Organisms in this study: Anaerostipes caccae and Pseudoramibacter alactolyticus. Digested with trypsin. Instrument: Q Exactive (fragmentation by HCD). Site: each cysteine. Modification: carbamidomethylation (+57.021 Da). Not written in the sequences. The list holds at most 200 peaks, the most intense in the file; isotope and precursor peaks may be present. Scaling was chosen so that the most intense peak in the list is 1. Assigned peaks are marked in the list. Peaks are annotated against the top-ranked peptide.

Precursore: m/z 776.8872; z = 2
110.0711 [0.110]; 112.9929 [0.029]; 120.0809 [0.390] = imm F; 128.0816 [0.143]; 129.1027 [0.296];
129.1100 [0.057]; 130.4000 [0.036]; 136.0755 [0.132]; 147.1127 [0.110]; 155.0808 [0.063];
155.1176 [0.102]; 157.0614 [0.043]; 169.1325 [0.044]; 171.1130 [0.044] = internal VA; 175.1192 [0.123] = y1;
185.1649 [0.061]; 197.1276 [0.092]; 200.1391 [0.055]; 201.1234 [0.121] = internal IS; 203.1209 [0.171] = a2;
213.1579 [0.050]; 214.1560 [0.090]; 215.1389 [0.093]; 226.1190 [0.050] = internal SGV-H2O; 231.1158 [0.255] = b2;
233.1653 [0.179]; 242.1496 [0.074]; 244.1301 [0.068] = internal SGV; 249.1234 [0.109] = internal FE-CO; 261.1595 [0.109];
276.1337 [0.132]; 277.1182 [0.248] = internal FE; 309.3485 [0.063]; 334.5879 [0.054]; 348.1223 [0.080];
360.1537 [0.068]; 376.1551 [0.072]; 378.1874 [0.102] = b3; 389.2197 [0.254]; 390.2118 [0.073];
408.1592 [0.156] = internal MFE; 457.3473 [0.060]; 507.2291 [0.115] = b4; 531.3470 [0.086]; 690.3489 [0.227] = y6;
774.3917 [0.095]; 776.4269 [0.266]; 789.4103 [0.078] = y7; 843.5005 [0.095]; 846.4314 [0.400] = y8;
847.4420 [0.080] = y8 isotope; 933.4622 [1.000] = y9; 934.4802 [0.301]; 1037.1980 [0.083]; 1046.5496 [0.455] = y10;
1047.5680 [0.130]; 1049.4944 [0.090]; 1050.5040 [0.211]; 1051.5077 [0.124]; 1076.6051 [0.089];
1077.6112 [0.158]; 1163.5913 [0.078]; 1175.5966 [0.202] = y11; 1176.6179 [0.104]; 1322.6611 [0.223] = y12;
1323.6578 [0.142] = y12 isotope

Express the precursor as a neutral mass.
It is 1551.760 Da, since (m/z − 1.00728) × 2 gives that value.

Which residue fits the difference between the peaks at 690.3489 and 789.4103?
gap=99.0614; residue=valine (V); residue mass=99.0684

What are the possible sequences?
* VMFEISGVSEEVAR (0.99)

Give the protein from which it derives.
Large ribosomal subunit protein uL16 (rplP, B0MGU4, Anaerostipes caccae), residues 102 to 115.

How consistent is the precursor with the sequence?
Calculated m/z: 776.8874; error: -0.3 ppm.

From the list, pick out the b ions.
b2, b3 and b4.